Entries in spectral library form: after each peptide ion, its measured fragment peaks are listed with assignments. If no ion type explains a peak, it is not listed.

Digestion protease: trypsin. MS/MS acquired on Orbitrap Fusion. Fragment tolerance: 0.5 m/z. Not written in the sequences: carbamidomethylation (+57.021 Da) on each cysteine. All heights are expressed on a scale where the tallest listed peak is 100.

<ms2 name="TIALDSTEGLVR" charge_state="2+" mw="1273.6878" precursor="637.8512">
<productMz>1060.7 628.9 876.6 1061.7 761.5 989.7 444.4 877.6 530.9 573.4</productMz>
<relInt>100 91 66 58 34 30 26 25 24 23</relInt>
<annotation>"y10" "prec-H2O^2" "y8" "y10 13C" "y7" "y9" "y4" "y8 13C" "y10^2" "y5"</annotation>
</ms2>
Assignment confidence: confident, 99%